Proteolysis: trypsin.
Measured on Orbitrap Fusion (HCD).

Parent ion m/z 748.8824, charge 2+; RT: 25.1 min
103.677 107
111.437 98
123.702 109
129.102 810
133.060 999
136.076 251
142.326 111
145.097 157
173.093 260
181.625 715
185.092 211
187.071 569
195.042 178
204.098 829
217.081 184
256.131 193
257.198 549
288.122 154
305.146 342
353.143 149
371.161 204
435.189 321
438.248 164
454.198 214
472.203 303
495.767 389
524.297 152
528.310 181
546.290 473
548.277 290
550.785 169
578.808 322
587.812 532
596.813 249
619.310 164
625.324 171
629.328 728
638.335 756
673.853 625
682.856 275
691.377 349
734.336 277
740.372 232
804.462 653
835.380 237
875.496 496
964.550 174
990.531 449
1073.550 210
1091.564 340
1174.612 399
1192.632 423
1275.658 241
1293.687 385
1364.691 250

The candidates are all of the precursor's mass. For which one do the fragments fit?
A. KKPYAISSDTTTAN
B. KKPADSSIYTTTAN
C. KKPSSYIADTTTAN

Candidate C, KKPSSYIADTTTAN. Matched b and y ions by option: 15 for A, 13 for B and 17 for C.

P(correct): 99%
Marked peaks: y1 +N (133.060), y2 +A (204.098), y3 +T (305.146), b2 +KK (257.198), b5 +PSS (528.310), b6 +Y (691.377), b7 +I (804.462), b8 +A (875.496), b8²⁺ (438.248), b9 +D (990.531), b9²⁺ (495.767), b10 +T (1091.564), b10²⁺ (546.290), b11 +T (1192.632), b11²⁺ (596.813), b13 +TA (1364.691), b13²⁺ (682.856), y2-NH3 (187.071), y3-NH3 (288.122), b10-H2O (1073.550), b11-H2O (1174.612), b11-H2O²⁺ (587.812), b12-H2O (1275.658), b12-H2O²⁺ (638.335), b13-H2O²⁺ (673.853), parent-NH3²⁺ (740.372), internal TA-CO (145.097), internal TA (173.093), internal PS (185.092), internal DT (217.081), internal PSSY (435.189), internal PSSYIA (619.310), immonium Y (136.076)